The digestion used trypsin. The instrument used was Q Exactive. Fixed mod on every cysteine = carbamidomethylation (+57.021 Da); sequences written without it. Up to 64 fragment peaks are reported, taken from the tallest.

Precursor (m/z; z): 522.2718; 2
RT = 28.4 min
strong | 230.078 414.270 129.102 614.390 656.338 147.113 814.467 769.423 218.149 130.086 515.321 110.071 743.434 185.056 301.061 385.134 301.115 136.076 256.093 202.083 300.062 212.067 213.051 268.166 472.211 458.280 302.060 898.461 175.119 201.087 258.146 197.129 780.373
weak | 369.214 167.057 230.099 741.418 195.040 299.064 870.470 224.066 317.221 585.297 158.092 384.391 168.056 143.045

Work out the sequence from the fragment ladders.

In neutral form, the 2+ precursor at m/z 522.2718 has a mass of 1042.529 Da.

From the C-terminus, the y series, with water plus one proton (19.018) as its origin:
y1 147.113: +128.095 = K
y2 218.149: +71.036 = A
y3 317.221: +99.072 = V
y4 414.270: +97.049 = P
y5 515.321: +101.051 = T
y6 614.390: +99.069 = V
y7 743.434: +129.044 = E
y8 814.467: +71.033 = A
Last y ion to whole peptide (MH+): 229.07 = possibly D + N (order not shown)

b series (read from the N-terminus; start 1.007, a proton):
b2 230.078: +229.071 = possibly D + N (order not shown)
b3 301.115: +71.037 = A

Combined: (229.071 Da)AEVTPVAK. These steps give only the mass of each gap.

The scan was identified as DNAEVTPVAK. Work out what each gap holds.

DN weighs 229.070, for the gap of 229.071.
The peptide's calculated mass is 1042.529 Da.

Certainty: confident
Fragment annotation:
129.102: y1-18
130.086: y1-17
147.113: y1
197.129: PV internal
201.087: AE internal
202.083: a2
212.067: b2-18
213.051: b2-17
218.149: y2
230.078: b2
268.166: PVA internal
301.115: b3
317.221: y3
369.214: TPVA internal
414.270: y4
515.321: y5
614.390: y6
743.434: y7
814.467: y8